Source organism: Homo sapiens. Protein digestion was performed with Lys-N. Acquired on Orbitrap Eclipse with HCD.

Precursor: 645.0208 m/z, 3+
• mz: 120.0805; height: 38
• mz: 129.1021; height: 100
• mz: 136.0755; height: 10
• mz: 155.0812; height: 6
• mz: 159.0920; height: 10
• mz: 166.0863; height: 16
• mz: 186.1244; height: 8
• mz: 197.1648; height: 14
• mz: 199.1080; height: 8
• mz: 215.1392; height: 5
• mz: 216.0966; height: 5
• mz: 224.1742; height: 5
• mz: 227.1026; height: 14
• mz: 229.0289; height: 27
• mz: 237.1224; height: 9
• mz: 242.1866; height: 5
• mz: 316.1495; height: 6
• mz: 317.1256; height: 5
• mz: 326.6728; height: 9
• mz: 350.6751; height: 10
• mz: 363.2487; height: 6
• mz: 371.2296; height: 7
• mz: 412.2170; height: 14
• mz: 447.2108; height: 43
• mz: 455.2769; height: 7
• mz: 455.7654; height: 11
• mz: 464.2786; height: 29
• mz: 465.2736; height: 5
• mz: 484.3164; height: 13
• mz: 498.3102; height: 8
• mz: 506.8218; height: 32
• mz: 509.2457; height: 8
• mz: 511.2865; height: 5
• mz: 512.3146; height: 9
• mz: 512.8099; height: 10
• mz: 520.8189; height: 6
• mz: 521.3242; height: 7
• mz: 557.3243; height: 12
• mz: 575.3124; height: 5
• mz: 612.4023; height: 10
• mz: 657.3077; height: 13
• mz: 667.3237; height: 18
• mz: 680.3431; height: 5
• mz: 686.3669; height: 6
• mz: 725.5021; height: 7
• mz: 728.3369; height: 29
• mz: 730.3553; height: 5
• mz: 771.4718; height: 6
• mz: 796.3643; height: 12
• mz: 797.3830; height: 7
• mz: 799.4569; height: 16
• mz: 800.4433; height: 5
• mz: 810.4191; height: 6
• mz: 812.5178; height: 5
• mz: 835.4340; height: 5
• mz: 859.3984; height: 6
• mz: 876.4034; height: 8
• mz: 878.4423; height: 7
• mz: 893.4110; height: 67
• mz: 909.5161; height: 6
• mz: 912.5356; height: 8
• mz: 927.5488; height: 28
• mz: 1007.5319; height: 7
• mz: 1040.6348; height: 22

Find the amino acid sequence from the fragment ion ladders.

Precursor m/z 645.0208, charge 3+, neutral mass 1932.041 Da.

The y series is read from the C-terminus and starts from water plus a proton (19.018):
y1 166.0863: +147.0685 = F
y2 237.1224: +71.0361 = A
y 667.3237: +430.2013 = an unread stretch
y 796.3643: +129.0406 = E
y 893.4110: +97.0467 = P
Remaining mass between the last y ion and MH+: 1039.64 = an unread stretch

With a proton (1.007) as the starting point, the b ladder from the N-terminus reads:
b2 242.1866: +241.1793 = possibly K + L/I (order not shown)
b3 371.2296: +129.0430 = E
b4 484.3164: +113.0868 = L/I
b5 612.4023: +128.0859 = K
b6 725.5021: +113.0998 = L/I
b7 812.5178: +87.0157 = S
b8 927.5488: +115.0310 = D
b9 1040.6348: +113.0860 = L/I

The steps fix <gap 241.1793>ELKLSDLPE<gap 430.2013>AF, where a mass stands for residues that they leave open. Mass does not tell L from I, so L stands for either.

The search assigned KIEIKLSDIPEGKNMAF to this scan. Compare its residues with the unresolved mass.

KI weighs 241.179, for the gap of 241.1793.
GKNM weighs 430.200, for the gap of 430.2013.
Its calculated mass is 1932.039 Da, and the precursor gives 1932.041.

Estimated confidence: very strong, 99%
Peaks accounted for:
893.4110: y8
447.2108: y8^2+
120.0805: imm. F
464.2786: b8^2+
927.5488: b8
1040.6348: b9
667.3237: y6
166.0863: y1
412.2170: PEGK internal
227.1026: PE internal
484.3164: b4
796.3643: y7
455.7654: b8-17^2+
612.4023: b5
237.1224: y2
512.3146: b9-17^2+
876.4034: y8-17
186.1244: GK internal
199.1080: PE-28 internal
371.2296: b3
725.5021: b6
455.2769: b8-18^2+
521.3242: b9^2+ iso1
363.2487: b6^2+
520.8189: b9^2+
316.1495: LSD internal
812.5178: b7
317.1256: NMA internal
224.1742: b2-18
242.1866: b2